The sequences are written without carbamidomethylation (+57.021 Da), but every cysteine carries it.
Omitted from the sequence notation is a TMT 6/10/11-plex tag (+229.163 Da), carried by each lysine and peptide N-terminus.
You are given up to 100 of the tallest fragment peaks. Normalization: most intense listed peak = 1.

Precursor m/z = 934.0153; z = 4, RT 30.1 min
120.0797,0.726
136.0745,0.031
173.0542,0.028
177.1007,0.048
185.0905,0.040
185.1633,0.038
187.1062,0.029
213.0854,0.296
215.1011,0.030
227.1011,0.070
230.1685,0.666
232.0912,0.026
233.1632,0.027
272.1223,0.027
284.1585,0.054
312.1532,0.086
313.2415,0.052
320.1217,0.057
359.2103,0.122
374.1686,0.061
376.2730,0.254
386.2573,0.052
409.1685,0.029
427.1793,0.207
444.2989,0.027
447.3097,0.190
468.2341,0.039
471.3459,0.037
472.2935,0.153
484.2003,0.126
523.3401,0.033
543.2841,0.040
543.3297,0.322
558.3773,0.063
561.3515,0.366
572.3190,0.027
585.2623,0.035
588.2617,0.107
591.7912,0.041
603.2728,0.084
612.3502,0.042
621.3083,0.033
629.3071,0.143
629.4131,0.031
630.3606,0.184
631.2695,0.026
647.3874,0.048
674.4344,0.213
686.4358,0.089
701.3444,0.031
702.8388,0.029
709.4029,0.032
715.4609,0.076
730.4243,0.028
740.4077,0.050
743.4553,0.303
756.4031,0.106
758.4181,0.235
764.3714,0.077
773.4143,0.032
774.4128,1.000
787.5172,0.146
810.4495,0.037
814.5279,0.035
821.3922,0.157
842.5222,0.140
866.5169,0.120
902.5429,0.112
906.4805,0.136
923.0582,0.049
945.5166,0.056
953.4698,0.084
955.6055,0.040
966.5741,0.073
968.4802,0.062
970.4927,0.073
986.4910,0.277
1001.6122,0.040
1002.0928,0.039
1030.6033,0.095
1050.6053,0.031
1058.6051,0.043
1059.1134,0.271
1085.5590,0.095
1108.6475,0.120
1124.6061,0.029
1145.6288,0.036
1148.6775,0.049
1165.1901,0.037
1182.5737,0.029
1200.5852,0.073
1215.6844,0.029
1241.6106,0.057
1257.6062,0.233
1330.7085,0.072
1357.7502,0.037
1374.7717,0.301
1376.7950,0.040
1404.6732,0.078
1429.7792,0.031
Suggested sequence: ELASQP(ox)DVDGFLVGGASLKPEFVDIINAK (70%); something else (30%)
Fragment assignments:
376.2730 → y1+
447.3097 → y2+
561.3515 → y3+
674.4344 → y4+
787.5172 → y5+
902.5429 → y6+
1001.6122 → y7+
1148.6775 → y8+
1374.7717 → y10+
866.5169 → y11++
923.0582 → y12++
966.5741 → y13++
1002.0928 → y14++
1030.6033 → y15++
1059.1134 → y16++
1108.6475 → y17++
1165.1901 → y18++
359.2103 → b1+
472.2935 → b2+
543.3297 → b3+
630.3606 → b4+
758.4181 → b5+
986.4910 → b7+
1085.5590 → b8+
1200.5852 → b9+
1257.6062 → b10+
1404.6732 → b11+
1357.7502 → y10-NH3+
1050.6053 → y16-NH3++
612.3502 → b4-H2O+
740.4077 → b5-H2O+
968.4802 → b7-H2O+
1182.5737 → b9-H2O+
444.2989 → a2+
730.4243 → a5+
173.0542 → int. DG
187.1062 → int. DV-CO
215.1011 → int. DV
227.1011 → int. PE
272.1223 → int. VDG
320.1217 → int. DGF
374.1686 → int. PEF
471.3459 → int. LK
558.3773 → int. SLK
588.2617 → int. PEFVD
629.4131 → int. ASLK
701.3444 → int. PEFVDI
120.0797 → immonium F
230.1685 → whole tag

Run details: Cleavage enzyme: trypsin. The data were collected using HCD fragmentation.